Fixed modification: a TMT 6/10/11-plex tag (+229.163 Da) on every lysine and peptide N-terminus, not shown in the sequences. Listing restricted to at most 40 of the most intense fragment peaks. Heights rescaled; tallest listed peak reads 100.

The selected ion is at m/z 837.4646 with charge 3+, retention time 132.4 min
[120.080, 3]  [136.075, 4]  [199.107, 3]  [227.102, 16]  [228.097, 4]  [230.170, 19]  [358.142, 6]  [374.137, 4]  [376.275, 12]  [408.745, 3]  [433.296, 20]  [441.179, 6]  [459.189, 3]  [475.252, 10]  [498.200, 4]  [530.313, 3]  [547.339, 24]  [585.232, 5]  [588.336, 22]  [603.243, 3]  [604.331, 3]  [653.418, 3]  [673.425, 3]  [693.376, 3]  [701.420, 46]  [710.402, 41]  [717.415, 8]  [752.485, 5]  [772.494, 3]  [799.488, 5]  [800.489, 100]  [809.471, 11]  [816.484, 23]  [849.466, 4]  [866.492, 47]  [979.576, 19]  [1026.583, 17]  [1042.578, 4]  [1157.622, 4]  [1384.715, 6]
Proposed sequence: NMIIVPEM[Oxidation]TGSIIGVYNGK
Reliability: 0.99
Precursor neutral mass: 2509.372 Da
Ions assigned:
- 800.489: b5
- 866.492: y6
- 701.420: b4
- 710.402: y4
- 547.339: y3
- 588.336: b3
- 433.296: y2
- 230.170: whole tag
- 979.576: y7
- 1026.583: b7
- 227.102: int(PE)
- 376.275: y1
- 809.471: y5
- 475.252: b2
- 849.466: y6-NH3
- 374.137: int(PEM[Oxidation])
- 136.075: imm(Y)
- 199.107: int(PE-CO)
- 772.494: a5
- 530.313: y3-NH3
- 693.376: y4-NH3
- 673.425: a4

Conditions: The sample is from Drosophila melanogaster. Recorded for this sample: run type: fraction series; strain: w1118; material: thorax (skeletal muscle), male; mixed conditions: age 1 week and 8 weeks; fraction: 10. Proteins were subjected to digestion with trypsin. MS2 spectra: HCD, acquired on Orbitrap Fusion.